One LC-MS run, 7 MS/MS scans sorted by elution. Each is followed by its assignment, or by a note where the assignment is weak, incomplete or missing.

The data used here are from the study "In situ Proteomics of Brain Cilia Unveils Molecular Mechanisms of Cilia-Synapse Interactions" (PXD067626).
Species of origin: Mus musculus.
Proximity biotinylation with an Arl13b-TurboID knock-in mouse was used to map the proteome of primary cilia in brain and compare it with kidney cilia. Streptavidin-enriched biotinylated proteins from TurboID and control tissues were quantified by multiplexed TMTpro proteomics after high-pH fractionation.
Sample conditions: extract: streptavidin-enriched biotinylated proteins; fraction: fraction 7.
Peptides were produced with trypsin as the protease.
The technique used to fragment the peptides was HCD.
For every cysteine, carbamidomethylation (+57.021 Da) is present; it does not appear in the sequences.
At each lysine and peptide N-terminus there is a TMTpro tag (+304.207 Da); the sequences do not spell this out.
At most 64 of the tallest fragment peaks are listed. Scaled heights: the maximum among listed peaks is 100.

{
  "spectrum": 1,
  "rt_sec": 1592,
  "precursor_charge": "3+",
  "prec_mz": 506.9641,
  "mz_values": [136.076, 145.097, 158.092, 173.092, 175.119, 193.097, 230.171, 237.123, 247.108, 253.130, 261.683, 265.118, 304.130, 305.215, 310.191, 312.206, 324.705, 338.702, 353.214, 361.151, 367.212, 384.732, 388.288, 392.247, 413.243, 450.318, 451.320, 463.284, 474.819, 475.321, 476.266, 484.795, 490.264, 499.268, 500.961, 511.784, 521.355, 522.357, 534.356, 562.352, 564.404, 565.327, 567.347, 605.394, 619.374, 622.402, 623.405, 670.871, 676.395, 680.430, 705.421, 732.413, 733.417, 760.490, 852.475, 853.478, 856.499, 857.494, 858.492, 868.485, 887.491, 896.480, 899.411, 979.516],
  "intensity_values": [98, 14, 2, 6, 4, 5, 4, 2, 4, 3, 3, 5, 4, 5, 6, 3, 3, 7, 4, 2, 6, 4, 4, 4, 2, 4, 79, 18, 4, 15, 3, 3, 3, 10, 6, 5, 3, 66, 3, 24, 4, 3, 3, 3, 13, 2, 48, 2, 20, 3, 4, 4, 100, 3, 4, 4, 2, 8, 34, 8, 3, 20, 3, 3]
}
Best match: SAVGGGYTAK
How sure: high, 99%
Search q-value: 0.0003
Peak identities: {"y1": 451.32, "y2": 522.36, "y2++": 261.68, "y3": 623.41, "y3++": 312.21, "b1": 392.25, "b2": 463.28, "b3": 562.35, "b4": 619.37, "b5": 676.40, "b6": 733.42, "b7": 896.48, "y3-H2O": 605.39, "y4-H2O++": 384.73, "y5-H2O++": 413.24, "b8-H2O": 979.52, "a3": 534.36, "a6": 705.42, "a7": 868.49, "precursor-H2O+++": 500.96, "TA-CO internal": 145.10, "TA internal": 173.09, "YT-CO internal": 237.12, "YT-H2O internal": 247.11, "YT internal": 265.12, "imm. Y": 136.08, "tag ion": 305.22}

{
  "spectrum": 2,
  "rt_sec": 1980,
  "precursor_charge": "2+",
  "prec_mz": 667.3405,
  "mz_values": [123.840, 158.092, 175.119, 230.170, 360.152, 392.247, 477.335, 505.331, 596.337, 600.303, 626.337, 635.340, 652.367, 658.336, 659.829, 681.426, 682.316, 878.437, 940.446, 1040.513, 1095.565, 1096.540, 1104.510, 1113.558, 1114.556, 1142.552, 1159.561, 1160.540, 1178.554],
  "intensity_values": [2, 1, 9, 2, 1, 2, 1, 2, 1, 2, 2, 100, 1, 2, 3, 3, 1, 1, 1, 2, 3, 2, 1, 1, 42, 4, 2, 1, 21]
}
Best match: SLM[Oxidation]FGTSDR
How sure: medium, 75%
Not ruled out: something else, very low, 25%
Peak identities: {"y1": 175.12, "y6": 682.32, "b1": 392.25, "b2": 505.33, "b3": 652.37, "b8": 1159.56, "y1-NH3": 158.09, "y3-NH3": 360.15, "y8-CH4SO": 878.44, "b8-CH4SO": 1095.57, "a2": 477.34, "precursor-CH4SO++": 635.34, "precursor-H2O++": 658.34}

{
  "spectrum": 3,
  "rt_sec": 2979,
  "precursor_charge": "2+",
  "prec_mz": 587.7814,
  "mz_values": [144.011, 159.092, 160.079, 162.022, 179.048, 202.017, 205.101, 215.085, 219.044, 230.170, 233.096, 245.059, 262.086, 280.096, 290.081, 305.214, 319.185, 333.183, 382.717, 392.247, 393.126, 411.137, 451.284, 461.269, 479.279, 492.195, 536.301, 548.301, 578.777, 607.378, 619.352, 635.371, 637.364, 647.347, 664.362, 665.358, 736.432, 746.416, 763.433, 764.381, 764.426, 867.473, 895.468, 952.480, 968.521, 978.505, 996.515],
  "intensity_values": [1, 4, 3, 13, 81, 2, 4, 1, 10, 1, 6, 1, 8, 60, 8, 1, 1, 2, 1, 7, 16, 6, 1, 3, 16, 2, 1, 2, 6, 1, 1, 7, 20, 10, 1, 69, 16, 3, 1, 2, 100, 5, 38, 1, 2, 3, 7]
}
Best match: SSWVMTC
How sure: high, 99%
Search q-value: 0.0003
Peak identities: {"y1": 179.05, "y2": 280.10, "y3": 411.14, "b1": 392.25, "b2": 479.28, "b3": 665.36, "b4": 764.43, "b5": 895.47, "b6": 996.52, "y2-H2O": 262.09, "y3-H2O": 393.13, "y4-H2O": 492.20, "b2-H2O": 461.27, "b3-H2O": 647.35, "b4-H2O": 746.42, "b6-H2O": 978.51, "a2": 451.28, "a3": 637.36, "a4": 736.43, "a5": 867.47, "a6": 968.52, "precursor-H2O++": 578.78, "MT-CO internal": 205.10, "MT-H2O internal": 215.09, "MT internal": 233.10, "imm. W": 159.09, "tag ion": 305.21}

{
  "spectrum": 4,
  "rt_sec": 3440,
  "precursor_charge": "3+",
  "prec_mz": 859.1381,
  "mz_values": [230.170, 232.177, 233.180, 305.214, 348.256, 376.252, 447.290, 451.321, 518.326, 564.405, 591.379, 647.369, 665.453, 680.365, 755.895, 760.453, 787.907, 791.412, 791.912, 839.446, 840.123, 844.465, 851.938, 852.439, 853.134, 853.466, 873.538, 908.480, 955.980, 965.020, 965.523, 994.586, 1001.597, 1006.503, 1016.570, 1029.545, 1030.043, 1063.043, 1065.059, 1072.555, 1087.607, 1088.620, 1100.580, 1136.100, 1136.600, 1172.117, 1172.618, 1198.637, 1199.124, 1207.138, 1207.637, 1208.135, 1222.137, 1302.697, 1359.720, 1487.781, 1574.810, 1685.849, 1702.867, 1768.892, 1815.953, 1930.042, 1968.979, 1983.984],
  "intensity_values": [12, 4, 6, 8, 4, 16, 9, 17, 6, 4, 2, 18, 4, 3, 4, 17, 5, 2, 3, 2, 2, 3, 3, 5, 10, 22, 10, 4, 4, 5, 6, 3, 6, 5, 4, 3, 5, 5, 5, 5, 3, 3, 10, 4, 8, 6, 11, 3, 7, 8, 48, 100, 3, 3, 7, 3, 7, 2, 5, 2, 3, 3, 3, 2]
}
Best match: unknown

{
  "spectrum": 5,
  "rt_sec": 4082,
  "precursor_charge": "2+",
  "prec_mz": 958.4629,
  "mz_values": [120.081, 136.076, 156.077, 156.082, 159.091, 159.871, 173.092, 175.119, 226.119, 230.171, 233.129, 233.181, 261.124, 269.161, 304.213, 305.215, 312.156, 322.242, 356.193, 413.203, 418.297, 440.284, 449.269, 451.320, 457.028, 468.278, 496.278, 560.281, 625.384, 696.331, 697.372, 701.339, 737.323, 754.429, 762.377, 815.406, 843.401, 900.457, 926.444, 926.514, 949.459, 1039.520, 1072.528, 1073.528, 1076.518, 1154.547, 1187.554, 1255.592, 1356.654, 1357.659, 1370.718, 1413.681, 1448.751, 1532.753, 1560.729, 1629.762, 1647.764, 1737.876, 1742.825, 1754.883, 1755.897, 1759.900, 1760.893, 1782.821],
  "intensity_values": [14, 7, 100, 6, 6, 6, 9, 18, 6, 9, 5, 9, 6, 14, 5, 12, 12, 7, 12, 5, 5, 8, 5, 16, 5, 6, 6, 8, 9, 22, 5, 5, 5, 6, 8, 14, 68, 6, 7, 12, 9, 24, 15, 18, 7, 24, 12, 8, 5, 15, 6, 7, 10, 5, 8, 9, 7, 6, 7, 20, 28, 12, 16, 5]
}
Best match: GSSCFPVDTTGFSLH
How sure: high, 99%
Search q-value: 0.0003 | Protein match: Beta-adducin (Add2, Q9QYB8)
Peak identities: {"y1": 156.08, "y2": 269.16, "y3": 356.19, "y5": 560.28, "y7": 762.38, "y10": 1073.53, "b2": 449.27, "b4": 696.33, "b5": 843.40, "b7": 1039.52, "b8": 1154.55, "b9": 1255.59, "b10": 1356.65, "b12": 1560.73, "b13": 1647.76, "b13-H2O": 1629.76, "b14-H2O": 1742.83, "a5": 815.41, "precursor-H2O++": 949.46, "PVD internal": 312.16, "PVDT internal": 413.20, "imm. F": 120.08, "tag ion": 305.22}

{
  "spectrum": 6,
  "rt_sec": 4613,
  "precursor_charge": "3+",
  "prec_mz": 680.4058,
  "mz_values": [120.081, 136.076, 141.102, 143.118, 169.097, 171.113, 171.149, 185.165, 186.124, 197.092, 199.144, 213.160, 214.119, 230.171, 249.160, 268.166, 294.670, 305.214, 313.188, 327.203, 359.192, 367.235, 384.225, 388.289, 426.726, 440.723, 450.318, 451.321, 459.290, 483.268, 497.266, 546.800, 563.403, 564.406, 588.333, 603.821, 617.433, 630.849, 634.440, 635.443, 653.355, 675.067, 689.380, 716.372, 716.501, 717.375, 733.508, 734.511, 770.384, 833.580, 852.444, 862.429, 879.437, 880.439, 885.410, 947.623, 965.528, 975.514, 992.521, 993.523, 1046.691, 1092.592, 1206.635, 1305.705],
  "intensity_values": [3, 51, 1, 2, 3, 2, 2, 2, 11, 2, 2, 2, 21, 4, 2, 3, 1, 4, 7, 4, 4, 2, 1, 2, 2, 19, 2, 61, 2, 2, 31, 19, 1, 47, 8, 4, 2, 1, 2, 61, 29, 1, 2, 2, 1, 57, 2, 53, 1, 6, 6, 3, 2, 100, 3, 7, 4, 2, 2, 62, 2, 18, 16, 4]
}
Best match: PGEEYIVNVVALK
How sure: high, 99%
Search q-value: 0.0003 | Protein match: Tenascin-R (Tnr, Q8BYI9)
Peak identities: {"y1": 451.32, "y2": 564.41, "y3": 635.44, "y4": 734.51, "y5": 833.58, "y6": 947.62, "y7": 1046.69, "b2": 459.29, "b3": 588.33, "b4": 717.38, "b5": 880.44, "b6": 993.52, "b7": 1092.59, "b8": 1206.64, "b9": 1305.71, "y3-H2O": 617.43, "y4-H2O": 716.50, "b5-H2O": 862.43, "b6-H2O": 975.51, "a4": 689.38, "a5": 852.44, "a6": 965.53, "VA-CO internal": 143.12, "VA internal": 171.11, "VV-CO internal": 171.15, "IV-CO internal": 185.17, "VN-CO internal": 186.12, "VV internal": 199.14, "IV internal": 213.16, "VN internal": 214.12, "VNV internal": 313.19, "IVN internal": 327.20, "NVVA internal": 384.23, "imm. Y": 136.08, "tag ion": 305.21}

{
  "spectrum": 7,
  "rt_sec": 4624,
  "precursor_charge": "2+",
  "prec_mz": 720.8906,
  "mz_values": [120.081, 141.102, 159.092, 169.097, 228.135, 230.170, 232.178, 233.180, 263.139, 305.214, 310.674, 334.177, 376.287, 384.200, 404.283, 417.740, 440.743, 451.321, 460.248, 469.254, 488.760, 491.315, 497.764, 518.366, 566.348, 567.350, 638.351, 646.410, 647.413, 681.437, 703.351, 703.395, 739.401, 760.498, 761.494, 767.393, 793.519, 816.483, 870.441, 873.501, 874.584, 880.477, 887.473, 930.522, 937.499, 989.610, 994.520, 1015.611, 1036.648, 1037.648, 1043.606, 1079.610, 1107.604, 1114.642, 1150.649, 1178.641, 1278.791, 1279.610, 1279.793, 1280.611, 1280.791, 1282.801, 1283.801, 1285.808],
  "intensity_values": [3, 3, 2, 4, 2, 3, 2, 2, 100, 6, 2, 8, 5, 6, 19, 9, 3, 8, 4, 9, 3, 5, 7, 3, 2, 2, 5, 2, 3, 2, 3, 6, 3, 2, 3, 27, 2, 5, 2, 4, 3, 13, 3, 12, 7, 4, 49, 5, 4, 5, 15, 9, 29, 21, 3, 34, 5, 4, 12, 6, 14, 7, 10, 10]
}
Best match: VSM[Oxidation]ELGGLAPF
How sure: high, 99%
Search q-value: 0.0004 | Protein match: Succinate-semialdehyde dehydrogenase, mitochondrial (Aldh5a1, Q8BWF0)
Peak identities: {"y2": 263.14, "y3": 334.18, "b1": 404.28, "b2": 491.32, "b3": 638.35, "b4": 767.39, "b5": 880.48, "b6": 937.50, "b7": 994.52, "b8": 1107.60, "b9": 1178.64, "b4-CH4SO": 703.40, "b5-CH4SO": 816.48, "b6-CH4SO": 873.50, "b7-CH4SO": 930.52, "b8-CH4SO": 1043.61, "b9-CH4SO": 1114.64, "a1": 376.29, "a4": 739.40, "a8": 1079.61, "a9": 1150.65, "AP-CO internal": 141.10, "AP internal": 169.10, "LGG internal": 228.14, "imm. F": 120.08, "tag ion": 305.21}